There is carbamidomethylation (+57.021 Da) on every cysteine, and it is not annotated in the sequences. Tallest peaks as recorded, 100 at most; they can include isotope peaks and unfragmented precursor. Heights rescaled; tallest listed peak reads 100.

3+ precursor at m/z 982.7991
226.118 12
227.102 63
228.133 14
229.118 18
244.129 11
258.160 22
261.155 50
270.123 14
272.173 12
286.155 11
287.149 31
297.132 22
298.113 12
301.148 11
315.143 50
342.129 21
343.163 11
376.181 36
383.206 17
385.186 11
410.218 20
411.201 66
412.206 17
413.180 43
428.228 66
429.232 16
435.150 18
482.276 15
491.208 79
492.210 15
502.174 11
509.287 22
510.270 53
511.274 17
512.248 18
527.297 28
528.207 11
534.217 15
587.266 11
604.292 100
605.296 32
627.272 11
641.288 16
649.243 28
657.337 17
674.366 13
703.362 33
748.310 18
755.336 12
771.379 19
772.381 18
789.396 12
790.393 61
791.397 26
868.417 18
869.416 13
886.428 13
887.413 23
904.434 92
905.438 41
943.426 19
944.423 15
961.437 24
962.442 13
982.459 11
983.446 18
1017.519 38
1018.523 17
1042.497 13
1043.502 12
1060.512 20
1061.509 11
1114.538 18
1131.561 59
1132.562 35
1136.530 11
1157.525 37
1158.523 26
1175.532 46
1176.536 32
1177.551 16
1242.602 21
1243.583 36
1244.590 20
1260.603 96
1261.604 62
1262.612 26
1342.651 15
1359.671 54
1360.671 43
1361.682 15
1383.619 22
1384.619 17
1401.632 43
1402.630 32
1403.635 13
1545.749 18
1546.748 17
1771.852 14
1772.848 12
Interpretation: QWIVFDGDVDPEWVENLNSVLDDNK
P(correct): 99%
Next best: n/a
Elemental formula: C132H192N32O45
Bonds covered: 20 of 24
Protein's organism: Mus musculus
Observed mass: 2945.375 Da
Order taken from the database: Q1-W2, G7-D8, P11-E12, N24-K25
Annotation:
604.29	y5
1260.60	y11
904.43	y8
491.21	y4
428.23	b3
411.20	b3-NH3
227.10	PE internal
1261.60	y11 isotope
790.39	y7
1131.56	y10
1359.67	y12
510.27	b4-NH3
261.16	y2
315.14	b2
1175.53	b10
1360.67	y12 isotope
413.18	PEW internal
1401.63	b12
905.44	y8 isotope
1017.52	y9
1157.53	b10-H2O
376.18	y3
1243.58	y11-NH3
1132.56	y10 isotope
703.36	y6
1402.63	b12 isotope
1176.54	b10 isotope
605.30	y5 isotope
287.15	a2
527.30	b4
1262.61	y11 2nd isotope
1158.52	b10-H2O isotope
791.40	y7 isotope
961.44	b8
887.41	y8-NH3
258.16	WV-CO internal
509.29	b4-H2O
297.13	b2-H2O
1383.62	b12-H2O
1242.60	y11-H2O
342.13	DPE internal
410.22	b3-H2O
1060.51	b9
1244.59	y11-NH3 isotope
771.38	b6-H2O
943.43	b8-H2O
1114.54	y10-NH3
229.12	VE internal
1545.75	y13
435.15	FDGD internal
512.25	PEWV internal
772.38	b6-H2O isotope
1546.75	y13 isotope
1018.52	y9 isotope
657.34	b5-NH3
1384.62	b12-H2O isotope
511.27	b4-NH3 isotope
412.21	b3-NH3 isotope
641.29	PEWVE internal
429.23	b3 isotope
1361.68	y12 2nd isotope
944.42	b8-H2O isotope
492.21	y4 isotope
1342.65	y12-NH3
228.13	NL internal
1771.85	y15
1403.64	b12 2nd isotope
886.43	y15^2
962.44	b8 isotope
674.37	b5
1042.50	b9-H2O
755.34	PEWVEN internal
1043.50	b9-H2O isotope
1772.85	y15 isotope
789.40	b6
1061.51	b9 isotope
244.13	y2-NH3
343.16	VEN internal
587.27	y5-NH3
286.16	WV internal
528.21	DPEW internal
301.15	NSV internal

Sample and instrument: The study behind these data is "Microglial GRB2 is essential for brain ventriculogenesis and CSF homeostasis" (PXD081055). The sample was obtained from Mus musculus. The sample: material: whole brain; genotype: wild type (Grb2 fl/fl control). The peptides come from proteins digested with trypsin. Which instrument and fragmentation? Q Exactive Plus and HCD.